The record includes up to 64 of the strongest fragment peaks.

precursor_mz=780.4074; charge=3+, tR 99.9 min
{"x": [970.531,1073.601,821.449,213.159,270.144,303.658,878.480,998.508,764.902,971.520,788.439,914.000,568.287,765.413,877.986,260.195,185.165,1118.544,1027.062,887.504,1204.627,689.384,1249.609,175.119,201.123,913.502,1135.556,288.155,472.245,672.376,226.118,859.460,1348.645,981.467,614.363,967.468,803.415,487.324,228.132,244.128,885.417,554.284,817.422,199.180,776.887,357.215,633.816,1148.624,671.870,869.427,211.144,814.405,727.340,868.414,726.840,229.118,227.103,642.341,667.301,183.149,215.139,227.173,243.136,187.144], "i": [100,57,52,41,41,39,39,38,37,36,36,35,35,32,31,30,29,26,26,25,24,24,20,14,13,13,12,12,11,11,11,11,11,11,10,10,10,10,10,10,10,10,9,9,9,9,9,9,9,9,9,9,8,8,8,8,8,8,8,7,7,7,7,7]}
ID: KDLDIENGIHMWVVSDNLLK (0.99)
Formula: C104H167N27O32S; Monoisotopic mass: 2338.1991 Da; Precursor mass error: +0.5 ppm; Observed mass: 2338.200 Da; Order taken from the database: K1-D2, I5-G8, L19-K20
Fragment matches: y2 at 260.20 | y3^2 at 187.14 | y4 at 487.32 | y6 at 689.38 | y7 at 788.44 | y8 at 887.50 | y9 at 1073.60 | y10 at 1204.63 | b2 at 244.13 | b3 at 357.22 | b4 at 472.25 | b8 at 885.42 | b9 at 998.51 | b10 at 1135.56 | b10^2 at 568.29 | b11^2 at 633.82 | b12^2 at 726.84 | b15^2 at 869.43 | b2-18 at 226.12 | b2-17 at 227.10 | b8-17 at 868.41 | b9-17 at 981.47 | b10-17 at 1118.54 | b11-17 at 1249.61 | b12^2 M+1 at 727.34

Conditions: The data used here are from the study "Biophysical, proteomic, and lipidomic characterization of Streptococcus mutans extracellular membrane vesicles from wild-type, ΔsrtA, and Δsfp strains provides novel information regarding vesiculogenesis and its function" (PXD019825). Material from Streptococcus mutans serotype C was analysed. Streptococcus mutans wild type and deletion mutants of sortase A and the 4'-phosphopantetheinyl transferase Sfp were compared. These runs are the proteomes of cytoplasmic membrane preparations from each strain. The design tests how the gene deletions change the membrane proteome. Conditions of this sample: material: cytoplasmic membrane; medium: Terleckyj defined medium; genotype: wild type. Digested with trypsin. Instrument: Q Exactive HF.